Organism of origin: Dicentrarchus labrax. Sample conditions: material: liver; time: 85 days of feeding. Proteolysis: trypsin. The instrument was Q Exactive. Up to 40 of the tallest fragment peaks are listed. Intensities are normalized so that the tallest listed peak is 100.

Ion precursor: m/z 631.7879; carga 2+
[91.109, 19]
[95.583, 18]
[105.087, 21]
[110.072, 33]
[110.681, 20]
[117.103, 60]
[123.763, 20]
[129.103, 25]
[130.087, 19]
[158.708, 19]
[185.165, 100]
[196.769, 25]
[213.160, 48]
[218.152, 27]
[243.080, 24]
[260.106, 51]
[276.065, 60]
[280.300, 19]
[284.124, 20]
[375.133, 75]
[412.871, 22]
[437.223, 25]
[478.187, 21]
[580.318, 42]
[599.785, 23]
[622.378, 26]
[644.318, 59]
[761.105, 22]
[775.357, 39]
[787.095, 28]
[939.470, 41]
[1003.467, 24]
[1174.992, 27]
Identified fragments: 218.152: y2 +AK | 644.318: y6 | 775.357: y7 +M | 1003.467: y9 +DL | 260.106: b2 +VC[+57.0215] | 375.133: b3 +D | 129.103: y1-H2O | 130.087: y1-NH3 | 580.318: y6-CH4SO | 939.470: y9-CH4SO | 599.785: precursor-CH4SO^2 | 110.072: imm H
Possible identities: {"VC[+57.0215]DLMAHM[+15.9949]AAK": "80%", "VC[+57.0215]DLMAHMASK": "20%"}
Different peptides fit this precursor.
Precursor neutral mass: 1261.561 Da